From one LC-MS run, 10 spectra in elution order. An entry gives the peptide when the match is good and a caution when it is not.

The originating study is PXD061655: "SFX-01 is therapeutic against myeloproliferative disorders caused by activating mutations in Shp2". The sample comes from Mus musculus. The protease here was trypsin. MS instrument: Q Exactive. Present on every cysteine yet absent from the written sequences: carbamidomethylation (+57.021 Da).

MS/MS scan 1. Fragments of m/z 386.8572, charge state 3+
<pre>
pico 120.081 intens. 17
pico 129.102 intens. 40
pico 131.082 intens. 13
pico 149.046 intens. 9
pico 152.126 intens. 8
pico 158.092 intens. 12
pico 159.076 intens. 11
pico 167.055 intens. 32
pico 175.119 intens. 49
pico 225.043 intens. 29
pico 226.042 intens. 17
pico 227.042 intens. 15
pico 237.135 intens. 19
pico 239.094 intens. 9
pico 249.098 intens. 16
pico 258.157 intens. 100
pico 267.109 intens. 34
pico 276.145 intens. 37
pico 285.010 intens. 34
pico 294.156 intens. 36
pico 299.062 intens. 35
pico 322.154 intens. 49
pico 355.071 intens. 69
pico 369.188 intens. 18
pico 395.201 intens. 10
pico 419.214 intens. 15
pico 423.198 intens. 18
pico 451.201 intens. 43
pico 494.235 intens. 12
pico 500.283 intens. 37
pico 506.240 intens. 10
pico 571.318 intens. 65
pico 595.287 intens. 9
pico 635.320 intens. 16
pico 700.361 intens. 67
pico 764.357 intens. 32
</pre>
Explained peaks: 175.12 y1 +R | 322.15 y2 +M(ox) | 451.20 y3 +E | 635.32 y5 +AL | 764.36 y6 +E | 159.08 b2 +TG | 395.20 b4 +VH | 595.29 b6 +EA | 419.21 b8^2 +LE | 158.09 y1-NH3 | 258.16 y2-CH4SO | 500.28 y4-CH4SO | 571.32 y5-CH4SO | 700.36 y6-CH4SO | 506.24 b5-H2O | 131.08 a2 | 294.16 internal GVH | 423.20 internal GVHE
Leading candidate: TGVHEALEM(ox)R [0.99]

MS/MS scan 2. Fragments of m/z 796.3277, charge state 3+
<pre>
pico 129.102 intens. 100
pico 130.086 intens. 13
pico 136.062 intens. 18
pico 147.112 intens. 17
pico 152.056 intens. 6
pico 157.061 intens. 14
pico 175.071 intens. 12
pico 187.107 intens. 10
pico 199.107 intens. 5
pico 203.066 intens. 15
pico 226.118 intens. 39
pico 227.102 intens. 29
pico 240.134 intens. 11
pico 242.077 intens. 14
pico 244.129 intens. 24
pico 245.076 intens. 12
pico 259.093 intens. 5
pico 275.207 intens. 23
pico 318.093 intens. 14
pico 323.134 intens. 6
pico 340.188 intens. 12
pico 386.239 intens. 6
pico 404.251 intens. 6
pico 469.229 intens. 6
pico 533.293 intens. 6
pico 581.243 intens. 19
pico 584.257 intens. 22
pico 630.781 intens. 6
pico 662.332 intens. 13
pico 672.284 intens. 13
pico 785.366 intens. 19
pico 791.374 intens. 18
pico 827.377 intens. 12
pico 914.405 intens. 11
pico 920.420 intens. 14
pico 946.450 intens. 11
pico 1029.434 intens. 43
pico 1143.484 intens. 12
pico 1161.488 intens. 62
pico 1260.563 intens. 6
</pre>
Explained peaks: 147.11 y1 +K | 275.21 y2 +K | 404.25 y3 +E | 533.29 y4 +E | 662.33 y5 +E | 791.37 y6 +E | 920.42 y7 +E | 203.07 b2 +SD | 318.09 b3 +D | 672.28 b6 +KPE | 785.37 b7 +I | 914.41 b8 +E | 1029.43 b9 +D | 129.10 y1-H2O | 130.09 y1-NH3 | 386.24 y3-H2O | 1161.49 y10-H3PO4 | 581.24 y10-H3PO4^2 | 1260.56 y11-H3PO4 | 630.78 y11-H3PO4^2 | 584.26 b11-H2O^2 | 175.07 a2 | 199.11 internal PE-CO | 227.10 internal PE | 244.13 internal DK | 245.08 internal ED | 259.09 internal EE | 340.19 internal PEI | 469.23 internal PEIE
Leading candidate: SDDKPEIEDVGS(ph)DEEEEEKK [0.99]

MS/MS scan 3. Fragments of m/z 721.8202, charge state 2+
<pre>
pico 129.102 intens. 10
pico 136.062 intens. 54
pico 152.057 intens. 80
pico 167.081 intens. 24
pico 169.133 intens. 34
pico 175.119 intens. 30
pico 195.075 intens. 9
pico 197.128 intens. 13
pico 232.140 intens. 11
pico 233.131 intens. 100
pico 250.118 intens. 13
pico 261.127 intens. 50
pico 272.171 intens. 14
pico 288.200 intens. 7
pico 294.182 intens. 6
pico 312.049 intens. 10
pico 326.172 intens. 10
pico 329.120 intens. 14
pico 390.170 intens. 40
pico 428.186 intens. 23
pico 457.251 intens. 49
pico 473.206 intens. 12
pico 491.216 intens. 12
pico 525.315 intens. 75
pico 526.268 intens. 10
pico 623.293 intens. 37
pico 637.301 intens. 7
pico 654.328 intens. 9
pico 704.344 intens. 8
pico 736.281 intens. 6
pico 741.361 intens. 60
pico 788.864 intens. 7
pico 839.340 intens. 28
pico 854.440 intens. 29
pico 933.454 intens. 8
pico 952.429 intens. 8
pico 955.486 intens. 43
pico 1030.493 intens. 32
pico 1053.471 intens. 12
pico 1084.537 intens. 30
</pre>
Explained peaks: 175.12 y1 +R | 232.14 y2 +G | 457.25 y4 +PQ | 839.34 y7 +SQS(ph) | 952.43 y8 +L | 1053.47 y9 +T | 261.13 b2 +M(ox)L | 390.17 b3 +E | 491.22 b4 +T | 526.27 y5-H3PO4 | 654.33 y6-H3PO4 | 741.36 y7-H3PO4 | 854.44 y8-H3PO4 | 955.49 y9-H3PO4 | 1084.54 y10-H3PO4 | 197.13 b2-CH4SO | 326.17 b3-CH4SO | 473.21 b4-H2O | 233.13 a2
Leading candidate: M(ox)LETLSQS(ph)PQGR [0.99]

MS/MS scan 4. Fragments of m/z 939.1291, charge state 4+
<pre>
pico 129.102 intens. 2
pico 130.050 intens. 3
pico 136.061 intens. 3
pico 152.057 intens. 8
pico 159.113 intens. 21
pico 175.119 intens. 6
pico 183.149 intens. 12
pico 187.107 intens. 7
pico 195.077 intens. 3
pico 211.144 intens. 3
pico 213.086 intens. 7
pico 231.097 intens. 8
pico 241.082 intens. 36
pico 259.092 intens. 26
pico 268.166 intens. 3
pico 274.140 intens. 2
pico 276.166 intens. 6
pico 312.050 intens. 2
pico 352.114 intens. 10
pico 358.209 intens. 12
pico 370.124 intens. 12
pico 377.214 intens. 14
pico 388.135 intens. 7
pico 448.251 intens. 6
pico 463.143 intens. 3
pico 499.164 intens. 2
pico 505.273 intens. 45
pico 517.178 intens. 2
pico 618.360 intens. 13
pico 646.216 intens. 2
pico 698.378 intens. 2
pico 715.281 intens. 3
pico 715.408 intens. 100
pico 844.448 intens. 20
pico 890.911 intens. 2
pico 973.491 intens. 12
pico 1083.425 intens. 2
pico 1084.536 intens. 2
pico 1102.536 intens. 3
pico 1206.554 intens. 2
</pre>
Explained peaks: 175.12 y1 +R | 276.17 y2 +T | 377.21 y3 +T | 448.25 y4 +A | 505.27 y5 +G | 618.36 y6 +L | 715.41 y7 +P | 358.21 y7^2 | 844.45 y8 +E | 973.49 y9 +E | 1102.54 y10 +E | 1083.43 y27^3 | 187.11 b2 +SV | 274.14 b3 +S | 1206.55 b11 | 698.38 y7-NH3 | 1084.54 y10-H2O | 159.11 a2 | 183.15 internal PL-CO | 211.14 internal PL | 213.09 internal ET-H2O | 231.10 internal ET | 241.08 internal EE-H2O | 259.09 internal EE | 268.17 internal PLG | 370.12 internal EEE-H2O | 388.14 internal EEE | 517.18 internal EEEE
Leading candidate: SVSETSEDKKDEES(ph)DEEEEEEEEEEPLGATTR as its M+2 isotope [0.65]; SVSETS(ph)EDKKDEESDEEEEEEEEEEPLGATTR as its M+2 isotope [0.15]; SVSET(ph)SEDKKDEESDEEEEEEEEEEPLGATTR as its M+2 isotope [0.05]
The site of the modification is ambiguous.

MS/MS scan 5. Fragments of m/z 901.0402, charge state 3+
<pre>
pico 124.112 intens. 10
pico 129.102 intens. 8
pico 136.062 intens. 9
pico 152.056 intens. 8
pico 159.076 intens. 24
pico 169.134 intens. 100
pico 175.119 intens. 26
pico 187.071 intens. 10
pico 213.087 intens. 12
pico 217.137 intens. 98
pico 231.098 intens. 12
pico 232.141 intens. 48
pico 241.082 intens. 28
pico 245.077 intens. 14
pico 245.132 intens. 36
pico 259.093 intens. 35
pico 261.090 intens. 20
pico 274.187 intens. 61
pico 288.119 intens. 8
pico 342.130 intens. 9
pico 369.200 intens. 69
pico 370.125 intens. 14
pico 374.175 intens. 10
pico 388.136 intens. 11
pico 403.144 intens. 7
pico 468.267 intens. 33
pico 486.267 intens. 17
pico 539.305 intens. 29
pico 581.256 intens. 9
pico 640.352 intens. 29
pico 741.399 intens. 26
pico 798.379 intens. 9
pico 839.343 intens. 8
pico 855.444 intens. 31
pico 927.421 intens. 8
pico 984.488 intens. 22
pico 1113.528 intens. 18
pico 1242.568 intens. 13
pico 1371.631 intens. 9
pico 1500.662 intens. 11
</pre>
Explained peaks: 175.12 y1 +R | 232.14 y2 +G | 369.20 y3 +H | 468.27 y4 +V | 539.31 y5 +A | 640.35 y6 +T | 741.40 y7 +T | 855.44 y8 +N | 984.49 y9 +E | 1113.53 y10 +E | 1242.57 y11 +E | 1500.66 y13 +EE | 245.13 b2 +IM | 374.18 b3 +E | 927.42 y16-H2O^2 | 217.14 a2 | 213.09 internal ET-H2O | 231.10 internal ET | 241.08 internal EE-H2O | 259.09 internal EE | 261.09 internal ME | 370.13 internal EEE-H2O | 388.14 internal EEE
Leading candidate: IMEETS(ph)GIEEEEEEENTTAVHGR as its M+2 isotope [0.65]; IMEET(ph)SGIEEEEEEENTTAVHGR as its M+2 isotope [0.30]
The site of the modification is ambiguous.

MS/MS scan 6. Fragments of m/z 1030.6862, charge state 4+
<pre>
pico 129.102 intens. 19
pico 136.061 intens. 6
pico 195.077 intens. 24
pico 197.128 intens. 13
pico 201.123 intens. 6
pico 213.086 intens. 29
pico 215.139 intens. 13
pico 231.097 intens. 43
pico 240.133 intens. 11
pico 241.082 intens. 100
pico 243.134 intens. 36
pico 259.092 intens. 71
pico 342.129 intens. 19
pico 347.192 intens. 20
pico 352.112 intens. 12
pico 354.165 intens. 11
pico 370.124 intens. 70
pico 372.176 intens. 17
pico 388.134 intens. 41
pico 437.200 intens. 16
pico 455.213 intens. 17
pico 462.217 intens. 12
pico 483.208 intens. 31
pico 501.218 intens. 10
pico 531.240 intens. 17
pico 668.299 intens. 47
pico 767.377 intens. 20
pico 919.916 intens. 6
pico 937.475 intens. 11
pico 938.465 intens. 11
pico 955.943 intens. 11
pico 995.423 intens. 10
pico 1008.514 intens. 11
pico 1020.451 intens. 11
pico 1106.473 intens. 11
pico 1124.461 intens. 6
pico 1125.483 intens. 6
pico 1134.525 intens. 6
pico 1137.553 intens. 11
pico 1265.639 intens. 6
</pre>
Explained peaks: 347.19 y3 +AEK | 462.22 y4 +D | 455.21 y12^3 | 259.09 b2 +EE | 388.13 b3 +E | 501.22 b4 +L | 129.10 y1-H2O | 531.24 y5-H3PO4 | 668.30 y6-H3PO4 | 937.48 y9-H3PO4 | 1008.51 y10-H3PO4 | 1137.55 y11-H3PO4 | 1265.64 y12-H3PO4 | 919.92 y17-H3PO4^2 | 995.42 y18-H2O^2 | 1124.46 y20-H2O^2 | 241.08 b2-H2O | 370.12 b3-H2O | 483.21 b4-H2O | 231.10 a2 | 215.14 internal EL-CO | 243.13 internal EL | 354.17 internal EEL-H2O | 372.18 internal EEL
Leading candidate: EEELEETGNQHNDVEVEEAGEEEEKEAGIVHS(ph)DAEK as its M+2 isotope [0.90]

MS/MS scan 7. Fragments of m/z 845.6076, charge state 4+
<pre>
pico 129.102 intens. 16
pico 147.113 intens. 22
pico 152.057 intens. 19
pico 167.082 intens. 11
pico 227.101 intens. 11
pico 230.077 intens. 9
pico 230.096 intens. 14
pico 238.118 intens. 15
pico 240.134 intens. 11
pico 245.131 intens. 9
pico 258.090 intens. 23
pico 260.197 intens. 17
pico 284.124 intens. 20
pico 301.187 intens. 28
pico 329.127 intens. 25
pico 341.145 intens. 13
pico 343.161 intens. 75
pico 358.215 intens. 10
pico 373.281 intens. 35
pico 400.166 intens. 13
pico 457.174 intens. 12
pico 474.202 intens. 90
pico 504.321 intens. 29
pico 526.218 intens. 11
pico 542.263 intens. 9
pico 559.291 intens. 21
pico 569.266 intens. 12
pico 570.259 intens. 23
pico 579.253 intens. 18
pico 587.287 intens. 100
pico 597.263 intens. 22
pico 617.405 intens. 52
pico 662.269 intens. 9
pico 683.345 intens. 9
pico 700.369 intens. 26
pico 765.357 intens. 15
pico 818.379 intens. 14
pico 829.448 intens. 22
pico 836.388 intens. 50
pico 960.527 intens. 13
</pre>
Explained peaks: 147.11 y1 +K | 301.19 y3 +PG | 662.27 y6 +HGS(ph) | 341.15 b4 | 526.22 b7 +GGA | 597.26 b8 +A | 765.36 b10 +PA | 836.39 b11 +A | 129.10 y1-H2O | 579.25 b8-H2O | 818.38 b11-H2O | 569.27 a8 | 240.13 internal AAP | 284.12 internal GPE | 329.13 internal APC | 400.17 internal AAPC
Leading candidate: GGPEGGAAPAAPCAAGSGPADTEM(ox)EEVFDHGS(ph)PGK as its M+2 isotope [0.60]

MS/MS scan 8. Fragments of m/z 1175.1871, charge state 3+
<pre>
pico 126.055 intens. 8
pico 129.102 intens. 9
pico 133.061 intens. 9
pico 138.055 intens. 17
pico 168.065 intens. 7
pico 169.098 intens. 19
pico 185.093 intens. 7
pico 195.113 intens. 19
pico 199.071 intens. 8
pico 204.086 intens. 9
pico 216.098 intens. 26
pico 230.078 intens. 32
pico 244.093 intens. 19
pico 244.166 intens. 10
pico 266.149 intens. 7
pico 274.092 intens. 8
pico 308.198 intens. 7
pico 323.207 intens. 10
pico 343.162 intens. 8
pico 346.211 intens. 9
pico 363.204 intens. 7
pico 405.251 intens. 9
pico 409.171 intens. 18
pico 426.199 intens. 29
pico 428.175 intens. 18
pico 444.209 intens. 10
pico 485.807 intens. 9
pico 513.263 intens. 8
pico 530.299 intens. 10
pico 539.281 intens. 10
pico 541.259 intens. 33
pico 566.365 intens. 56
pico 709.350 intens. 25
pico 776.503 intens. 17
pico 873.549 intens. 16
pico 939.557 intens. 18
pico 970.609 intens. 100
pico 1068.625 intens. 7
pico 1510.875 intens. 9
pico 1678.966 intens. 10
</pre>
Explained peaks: 244.17 y2 +PK | 566.37 y5 +PPK | 776.50 y7 +PL | 873.55 y8 +P | 970.61 y9 +P | 485.81 y9^2 | 1510.88 y14 | 1678.97 y16 +PA | 216.10 b2 +SQ | 129.10 y1-H2O | 199.07 b2-NH3 | 266.15 internal PAP | 308.20 internal IPP | 323.21 internal PPK | 405.25 internal IPPP | 428.18 internal PSEN | 444.21 internal SENI | 541.26 internal PSENI
Leading candidate: SQLS(ph)DS(ph)DDDYDDVDIPAPSENIPPPLPPKPK as its M+2 isotope [0.55]; SQLS(ph)DSDDDY(ph)DDVDIPAPSENIPPPLPPKPK as its M+2 isotope [0.15]; SQLSDS(ph)DDDY(ph)DDVDIPAPSENIPPPLPPKPK as its M+2 isotope [0.10]
The site of the modification is ambiguous.

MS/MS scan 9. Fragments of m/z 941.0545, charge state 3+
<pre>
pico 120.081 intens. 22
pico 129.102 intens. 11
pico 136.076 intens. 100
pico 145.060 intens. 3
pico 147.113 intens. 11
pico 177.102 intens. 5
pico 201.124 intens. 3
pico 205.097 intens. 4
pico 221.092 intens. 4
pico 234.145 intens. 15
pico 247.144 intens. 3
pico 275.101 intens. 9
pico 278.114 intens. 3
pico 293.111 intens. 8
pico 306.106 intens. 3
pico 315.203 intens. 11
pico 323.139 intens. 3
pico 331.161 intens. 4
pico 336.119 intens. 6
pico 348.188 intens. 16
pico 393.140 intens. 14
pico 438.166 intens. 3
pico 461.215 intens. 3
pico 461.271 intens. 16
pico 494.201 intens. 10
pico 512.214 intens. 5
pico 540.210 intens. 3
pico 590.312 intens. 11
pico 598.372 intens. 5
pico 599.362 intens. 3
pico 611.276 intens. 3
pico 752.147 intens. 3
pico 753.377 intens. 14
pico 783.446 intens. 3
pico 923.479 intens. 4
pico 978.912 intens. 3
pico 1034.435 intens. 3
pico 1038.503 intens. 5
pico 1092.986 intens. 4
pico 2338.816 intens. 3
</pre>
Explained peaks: 147.11 y1 +K | 234.15 y2 +S | 348.19 y3 +N | 461.27 y4 +L | 590.31 y5 +E | 753.38 y6 +Y | 923.48 y8 +AV | 1038.50 y9 +D | 129.10 y1-H2O | 331.16 y3-NH3 | 1092.99 y19-NH3^2 | 145.06 a2 | 177.10 internal GF-CO | 205.10 internal GF | 247.14 internal FV | 275.10 internal YE-H2O | 293.11 internal YE | 120.08 imm F | 136.08 imm Y
Leading candidate: N(deam)GY(ph)GFVEFEDSRDADDAVYELNSK [0.90]

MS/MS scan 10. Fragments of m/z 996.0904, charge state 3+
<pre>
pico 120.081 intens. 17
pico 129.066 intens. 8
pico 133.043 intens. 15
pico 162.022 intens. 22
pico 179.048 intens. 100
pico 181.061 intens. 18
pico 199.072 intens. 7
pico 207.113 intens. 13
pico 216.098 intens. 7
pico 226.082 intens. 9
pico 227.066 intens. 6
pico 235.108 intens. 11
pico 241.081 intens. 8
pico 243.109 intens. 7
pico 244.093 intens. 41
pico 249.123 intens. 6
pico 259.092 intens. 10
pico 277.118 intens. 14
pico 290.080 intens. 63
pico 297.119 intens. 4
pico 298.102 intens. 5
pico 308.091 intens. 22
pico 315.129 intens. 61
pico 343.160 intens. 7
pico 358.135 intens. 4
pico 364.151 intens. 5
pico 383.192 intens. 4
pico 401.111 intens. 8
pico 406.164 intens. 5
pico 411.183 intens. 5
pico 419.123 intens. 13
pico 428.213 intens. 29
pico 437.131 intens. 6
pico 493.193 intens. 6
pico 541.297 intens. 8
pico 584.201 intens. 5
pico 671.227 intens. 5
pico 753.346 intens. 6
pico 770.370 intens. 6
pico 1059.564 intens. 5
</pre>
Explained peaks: 179.05 y1 +C | 308.09 y2 +E | 437.13 y3 +E | 584.20 y4 +F | 671.23 y5 +S | 244.09 b2 +NE | 315.13 b3 +A | 428.21 b4 +L | 541.30 b5 +I | 770.37 b7 +ND | 290.08 y2-H2O | 419.12 y3-H2O | 226.08 b2-H2O | 227.07 b2-NH3 | 297.12 b3-H2O | 298.10 b3-NH3 | 411.18 b4-NH3 | 753.35 b7-NH3 | 216.10 a2 | 207.11 internal SF-CO | 235.11 internal SF | 241.08 internal EE-H2O | 243.11 internal NQ | 249.12 internal FE-CO | 259.09 internal EE | 277.12 internal FE | 343.16 internal IND | 358.14 internal NQD | 364.15 internal SFE | 493.19 internal SFEE | 120.08 imm F | 133.04 imm C(cam)
Leading candidate: NEALINDIM(ox)EDLDTNQDNQLSFEEC [0.90]